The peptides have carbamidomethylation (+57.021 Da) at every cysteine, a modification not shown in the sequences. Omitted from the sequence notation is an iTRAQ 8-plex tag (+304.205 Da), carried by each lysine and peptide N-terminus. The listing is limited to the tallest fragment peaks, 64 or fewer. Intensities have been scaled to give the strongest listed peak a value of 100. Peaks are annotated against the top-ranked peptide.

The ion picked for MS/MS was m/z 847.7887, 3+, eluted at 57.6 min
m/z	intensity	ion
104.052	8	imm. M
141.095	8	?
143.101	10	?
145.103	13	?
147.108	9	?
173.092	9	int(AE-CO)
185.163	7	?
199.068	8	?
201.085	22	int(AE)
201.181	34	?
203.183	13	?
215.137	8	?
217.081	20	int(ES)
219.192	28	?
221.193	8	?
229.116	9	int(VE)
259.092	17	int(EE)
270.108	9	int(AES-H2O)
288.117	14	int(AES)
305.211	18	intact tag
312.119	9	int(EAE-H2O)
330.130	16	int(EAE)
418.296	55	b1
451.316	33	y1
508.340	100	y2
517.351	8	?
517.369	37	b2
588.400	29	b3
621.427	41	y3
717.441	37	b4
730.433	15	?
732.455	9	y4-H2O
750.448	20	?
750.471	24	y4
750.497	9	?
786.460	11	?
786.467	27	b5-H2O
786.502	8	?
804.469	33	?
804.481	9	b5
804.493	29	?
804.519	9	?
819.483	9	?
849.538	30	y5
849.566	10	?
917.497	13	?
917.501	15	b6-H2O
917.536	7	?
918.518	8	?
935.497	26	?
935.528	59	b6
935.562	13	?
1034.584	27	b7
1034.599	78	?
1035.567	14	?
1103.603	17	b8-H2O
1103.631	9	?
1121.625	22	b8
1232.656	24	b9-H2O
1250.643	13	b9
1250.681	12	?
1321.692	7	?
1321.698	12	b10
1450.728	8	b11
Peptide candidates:
  LVAESMVSEAEEIVELGK (confident)
Modifications: only the fixed ones
Mass error: -16.8 ppm
Explained intensity: 61%
Backbone bonds with an ion: 16 of 17
Neutral mass: 2540.344 Da
Order not fixed by the main ion series: E12-I13

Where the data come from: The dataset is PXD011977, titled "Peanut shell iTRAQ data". The sample under study is from Arachis hypogaea. iTRAQ-labelled peptides pooled, fractionated by high-pH (pH 9.8) reversed-phase HPLC on a Prominence system, fractions analysed on a TripleTOF 5600. Conditions of this sample: run type: fraction series; material: shell; extract: high-pH reversed-phase peptide fraction; itraq channels: mixed treatment conditions. The protease used was trypsin. The measurements were made on TripleTOF 5600.